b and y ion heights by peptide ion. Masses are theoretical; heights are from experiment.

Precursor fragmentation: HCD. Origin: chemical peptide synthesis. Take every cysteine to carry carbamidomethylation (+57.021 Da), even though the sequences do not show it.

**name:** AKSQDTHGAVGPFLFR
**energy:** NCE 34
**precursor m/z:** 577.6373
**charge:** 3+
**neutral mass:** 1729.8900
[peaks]
175.119 [38][y1] 200.139 [31][b2] 287.171 [4][b3] 316.156 [5][b6^2+] 322.187 [12][y2]
340.200 [11][y5^2+] 368.711 [3][y6^2+] 384.685 [8][b7^2+] 413.196 [38][b8^2+] 415.230 [3][b4]
418.245 [4][y7^2+] 435.271 [10][y3] 448.715 [20][b9^2+] 498.249 [3][b10^2+] 530.257 [8][b5]
550.804 [22][y10^2+] 582.340 [13][y4] 601.327 [15][y11^2+] 658.841 [10][y12^2+] 679.393 [48][y5]
705.362 [5][b14^2+] 722.870 [5][y13^2+] 736.414 [100][y6] 766.386 [80][y14^2+] 768.363 [7][b7]
825.385 [5][b8] 830.434 [7][y15^2+] 835.482 [47][y7] 896.422 [4][b9] 906.520 [29][y8]
963.541 [86][y9] 995.490 [3][b10] 1100.600 [13][y10] 1201.648 [4][y11] 1316.675 [4][y12]
$$$$

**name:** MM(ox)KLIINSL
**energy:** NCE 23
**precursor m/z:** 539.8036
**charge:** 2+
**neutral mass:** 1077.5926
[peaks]
132.102 [38][y1] 219.134 [100][y2] 279.083 [32][b2] 333.177 [66][y3] 407.178 [15][b3]
430.740 [14][b7^2+] 446.261 [42][y4] 474.256 [67][b8^2+] 520.262 [30][b4] 559.345 [10][y5]
633.346 [96][b5] 672.429 [8][y6] 746.430 [96][b6] 800.524 [52][y7] 860.473 [49][b7]
947.559 [51][y8]
$$$$

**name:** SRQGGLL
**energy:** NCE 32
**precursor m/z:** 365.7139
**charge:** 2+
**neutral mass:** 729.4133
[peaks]
132.102 [70][y1] 244.140 [12][b2] 245.186 [4][y2] 372.199 [3][b3] 429.220 [3][b4]
486.242 [100][b5] 599.326 [49][b6]
$$$$

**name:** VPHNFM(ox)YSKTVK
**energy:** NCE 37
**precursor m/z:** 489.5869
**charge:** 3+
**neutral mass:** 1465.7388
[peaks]
147.113 [100][y1] 197.128 [25][b2] 238.166 [3][y4^2+] 246.181 [37][y2] 281.682 [6][y5^2+]
298.153 [3][b5^2+] 334.187 [11][b3] 347.229 [53][y3] 363.213 [6][y6^2+] 371.671 [5][b6^2+]
436.731 [5][y7^2+] 448.230 [11][b4] 475.324 [34][y4] 510.265 [5][y8^2+] 562.356 [66][y5]
567.287 [18][y9^2+] 595.299 [27][b5] 611.290 [2][b10^2+] 635.816 [33][y10^2+] 684.342 [6][y11^2+]
725.419 [58][y6] 742.334 [12][b6] 872.455 [10][y7] 1019.523 [7][y8] 1133.566 [10][y9]
$$$$